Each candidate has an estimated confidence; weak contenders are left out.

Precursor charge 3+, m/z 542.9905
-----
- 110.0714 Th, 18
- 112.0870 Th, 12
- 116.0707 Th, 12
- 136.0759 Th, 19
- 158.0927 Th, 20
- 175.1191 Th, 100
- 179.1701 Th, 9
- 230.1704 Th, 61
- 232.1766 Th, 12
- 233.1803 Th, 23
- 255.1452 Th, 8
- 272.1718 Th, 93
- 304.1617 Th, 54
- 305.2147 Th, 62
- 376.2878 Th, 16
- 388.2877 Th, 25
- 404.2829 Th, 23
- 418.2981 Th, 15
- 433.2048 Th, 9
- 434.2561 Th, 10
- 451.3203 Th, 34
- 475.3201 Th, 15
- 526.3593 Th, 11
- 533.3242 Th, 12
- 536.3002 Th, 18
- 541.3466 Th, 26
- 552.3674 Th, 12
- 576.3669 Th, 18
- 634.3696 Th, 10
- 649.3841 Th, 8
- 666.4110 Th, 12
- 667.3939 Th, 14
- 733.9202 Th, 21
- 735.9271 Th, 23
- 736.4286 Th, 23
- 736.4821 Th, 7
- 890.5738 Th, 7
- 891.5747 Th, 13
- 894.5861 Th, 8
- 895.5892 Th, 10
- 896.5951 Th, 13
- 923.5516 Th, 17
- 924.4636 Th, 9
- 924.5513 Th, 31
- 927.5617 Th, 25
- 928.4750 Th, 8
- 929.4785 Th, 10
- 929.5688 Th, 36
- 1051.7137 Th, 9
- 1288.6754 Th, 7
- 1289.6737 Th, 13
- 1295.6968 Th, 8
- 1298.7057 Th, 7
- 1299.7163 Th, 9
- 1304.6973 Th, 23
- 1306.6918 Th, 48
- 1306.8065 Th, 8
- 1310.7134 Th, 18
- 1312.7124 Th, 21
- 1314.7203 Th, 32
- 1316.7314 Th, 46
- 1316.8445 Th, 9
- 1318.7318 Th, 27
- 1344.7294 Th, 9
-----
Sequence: [+304.2071]-GSSLK[+304.2071]IEER
Assignment confidence: very high
Also possible: none
Elemental formula: C58[13C]14H125N15[15N]4O22; Monoisotopic mass: 1625.9598 Da; Precursor error: -6.2 ppm; Share of listed intensity explained: 23%; Backbone bonds with an ion: 6 of 8; Species: Homo sapiens; Measured neutral mass: 1625.950 Da
Fragment assignments: 112.0870 = Imm-R-NH3; 158.0927 = y1-NH3; 175.1191 = y1; 304.1617 = y2; 305.2147 = intact tag; 433.2048 = y3; 536.3002 = b3; 541.3466 = b5++; 649.3841 = b4

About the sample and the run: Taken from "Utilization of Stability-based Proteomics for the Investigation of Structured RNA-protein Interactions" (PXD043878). The sample comes from Homo sapiens. The sample: strain: LNCaP; material: nuclear lysate. Proteins were cut into peptides with trypsin. Spectra were acquired by HCD fragmentation; the instrument was Orbitrap Exploris 480.